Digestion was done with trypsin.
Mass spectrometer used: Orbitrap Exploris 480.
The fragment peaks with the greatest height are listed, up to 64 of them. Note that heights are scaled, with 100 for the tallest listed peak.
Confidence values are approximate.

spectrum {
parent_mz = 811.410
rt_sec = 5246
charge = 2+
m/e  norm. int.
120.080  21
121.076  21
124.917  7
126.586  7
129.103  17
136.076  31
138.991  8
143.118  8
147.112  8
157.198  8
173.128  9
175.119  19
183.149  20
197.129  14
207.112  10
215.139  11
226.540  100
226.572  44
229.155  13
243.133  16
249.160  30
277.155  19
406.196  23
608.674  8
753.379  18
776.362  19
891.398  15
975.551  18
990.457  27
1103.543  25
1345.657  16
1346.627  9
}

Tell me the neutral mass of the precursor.
1620.805 Da. Working: subtract the proton mass 1.00728 from the m/z, then multiply by 2.

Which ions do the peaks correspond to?
175.12  y1 +R
776.36  y6
891.40  y7 +D
990.46  y8 +V
1103.54  y9 +L
1345.66  y11 +EI
277.16  b2 +YL
406.20  b3 +E
249.16  a2
136.08  immonium Y

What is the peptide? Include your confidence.
YLEILVDTSSYYR
Assignment confidence: 0.99
Other contenders: none found

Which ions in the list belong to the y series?
y1, y6, y7, y8, y9 and y11.

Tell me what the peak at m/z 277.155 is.
The peak at m/z 277.155 is assigned to b2, which represents the first 2 residues (YL), charge 1+.

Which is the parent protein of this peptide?
GGDEF domain-containing protein (CBS1_02110, A0ABX5QQD4), residues 190 to 202.

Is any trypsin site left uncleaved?
There are none.